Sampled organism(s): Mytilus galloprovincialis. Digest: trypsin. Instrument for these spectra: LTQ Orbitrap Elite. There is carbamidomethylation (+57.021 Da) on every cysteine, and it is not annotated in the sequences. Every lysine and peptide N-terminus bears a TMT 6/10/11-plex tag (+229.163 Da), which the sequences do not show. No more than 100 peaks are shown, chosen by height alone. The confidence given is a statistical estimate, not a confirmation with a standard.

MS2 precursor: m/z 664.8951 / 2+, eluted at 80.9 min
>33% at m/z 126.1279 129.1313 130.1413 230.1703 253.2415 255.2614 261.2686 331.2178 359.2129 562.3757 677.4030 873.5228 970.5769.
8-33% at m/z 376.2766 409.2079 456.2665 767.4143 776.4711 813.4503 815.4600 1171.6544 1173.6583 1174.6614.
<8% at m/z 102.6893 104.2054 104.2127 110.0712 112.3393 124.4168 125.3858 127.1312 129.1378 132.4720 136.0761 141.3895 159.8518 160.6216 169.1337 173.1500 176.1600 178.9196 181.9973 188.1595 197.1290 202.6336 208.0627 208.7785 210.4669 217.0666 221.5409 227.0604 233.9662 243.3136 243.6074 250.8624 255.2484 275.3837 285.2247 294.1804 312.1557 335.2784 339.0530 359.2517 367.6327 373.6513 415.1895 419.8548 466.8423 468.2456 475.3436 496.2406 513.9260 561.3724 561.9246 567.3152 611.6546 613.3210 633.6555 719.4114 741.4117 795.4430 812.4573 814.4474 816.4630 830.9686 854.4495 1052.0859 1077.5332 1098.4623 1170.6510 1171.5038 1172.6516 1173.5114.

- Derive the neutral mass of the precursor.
  Multiplying (m/z − 1.00728) by 2 gives a neutral mass of 1327.776 Da.

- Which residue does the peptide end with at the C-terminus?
  The residue is lysine (K).

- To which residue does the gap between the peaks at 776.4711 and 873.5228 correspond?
  The step is 97.0517; proline (P) has residue mass 97.0528 and matches it.

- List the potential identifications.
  {"EPPVDSVK": "99%"}

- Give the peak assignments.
  reporter (126.1279), reporter (127.1312), reporter (129.1313), reporter (129.1378), reporter (130.1413), internal PV-CO (169.1337), internal PV (197.1290), cleaved tag (230.1703), internal PPV (294.1804), internal PVD (312.1557), a1 (331.2178), b1 (359.2129), y1-NH3 (359.2517), y1 (376.2766), internal PPVD (409.2079), b2 (456.2665), y2 (475.3436), internal PPVDS (496.2406), y3 (562.3757), y4 (677.4030), b5 (767.4143), y5 (776.4711), b6 (854.4495), y6 (873.5228), y7 (970.5769)

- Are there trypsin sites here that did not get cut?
  Count: 0.

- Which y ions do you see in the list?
  y1, y2, y3, y4, y5, y6 and y7.

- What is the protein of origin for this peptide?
  Dynein intermediate chain 1, axonemal (MGAL_10B006669, A0A8B6GJK9), residues 707 to 714.